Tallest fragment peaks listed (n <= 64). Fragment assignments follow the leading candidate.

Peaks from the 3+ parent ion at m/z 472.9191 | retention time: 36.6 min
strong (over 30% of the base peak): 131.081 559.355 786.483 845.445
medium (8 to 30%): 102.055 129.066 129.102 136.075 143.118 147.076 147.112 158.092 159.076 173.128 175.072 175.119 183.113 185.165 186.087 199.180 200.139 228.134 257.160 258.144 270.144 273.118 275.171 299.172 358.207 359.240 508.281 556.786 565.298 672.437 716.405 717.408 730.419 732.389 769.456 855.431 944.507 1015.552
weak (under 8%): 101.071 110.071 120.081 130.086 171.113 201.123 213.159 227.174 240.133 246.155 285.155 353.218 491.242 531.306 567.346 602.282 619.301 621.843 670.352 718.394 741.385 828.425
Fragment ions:
m/z 147.112: y1
m/z 275.171: y2
m/z 730.419: y6
m/z 845.445: y7
m/z 944.507: y8
m/z 1015.552: y9
m/z 508.281: y9^2+
m/z 565.298: y10^2+
m/z 621.843: y11^2+
m/z 175.072: b2
m/z 129.102: y1-H2O
m/z 130.086: y1-NH3
m/z 257.160: y2-H2O
m/z 258.144: y2-NH3
m/z 828.425: y7-NH3
m/z 556.786: y10-NH3^2+
m/z 270.144: b3-H2O
m/z 147.076: a2
m/z 285.155: internal NAV
m/z 299.172: internal LNA
m/z 101.071: Q immonium
Match: SSLNAVDALRDQK - near certain, 99%
Precursor error: -1.0 ppm; Bond coverage: 8 of 12; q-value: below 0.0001; Precursor neutral mass: 1415.735 Da; Stretches of unproven order: A8-D11
Probable second peptide in the scan: SANISLIAR, 2+, precursor 472.78. Ions: b2 159.076, y1 175.119, y2 246.155, b3 273.118, y3 359.240, y5 559.355, y6 672.437, y7 786.483

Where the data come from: Origin (species): Maribacter sp. MAR_2009_72. Experimental condition: strain: MAR_2009_72 (DSM 29384); material: cells; medium: HaHa_100V with 0.3 g/L casamino acids; treatment: galactose; dose: 2 g/L; time: harvest at OD600 0.25. The proteins had been digested by trypsin. Mass spectrometer: Q Exactive HF. Fragmentation method: HCD.